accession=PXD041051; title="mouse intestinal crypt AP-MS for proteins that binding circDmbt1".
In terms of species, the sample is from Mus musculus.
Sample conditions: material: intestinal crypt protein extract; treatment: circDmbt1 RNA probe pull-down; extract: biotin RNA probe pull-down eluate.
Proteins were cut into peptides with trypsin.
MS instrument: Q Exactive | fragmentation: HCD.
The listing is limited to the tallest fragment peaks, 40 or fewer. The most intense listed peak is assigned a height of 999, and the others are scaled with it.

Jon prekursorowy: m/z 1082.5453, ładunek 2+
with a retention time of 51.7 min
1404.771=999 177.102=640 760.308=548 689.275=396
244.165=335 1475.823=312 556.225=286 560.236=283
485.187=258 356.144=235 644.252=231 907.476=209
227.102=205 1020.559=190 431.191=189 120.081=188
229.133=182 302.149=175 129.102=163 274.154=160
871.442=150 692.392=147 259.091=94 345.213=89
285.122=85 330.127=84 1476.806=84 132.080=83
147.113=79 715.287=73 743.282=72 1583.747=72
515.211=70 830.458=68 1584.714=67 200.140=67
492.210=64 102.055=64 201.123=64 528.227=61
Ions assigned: y1 +K 147.113; y2 +P 244.165; y3 +T 345.213; y6 +SLF 692.392; y8 +SQ 907.476; y9 +L 1020.559; y13 1404.771; y14 +A 1475.823; b2 +(+57.02)-FP 302.149; b3 +E 431.191; b4 +E 560.236; b5 +E 689.275; b6 +A 760.308; y1-18 129.102; a1 177.102; a2 274.154; int. TV 201.123; int. PE 227.102; int. EE 259.091; int. EEA 330.127; int. PEE 356.144; int. PEEE 485.187; int. PEEEA 556.225; Imm-E 102.055; Imm-F 120.081
Peptide candidates:
  (+57.02)-FPEEEAPSTVLSQSLFTPK (more likely than not)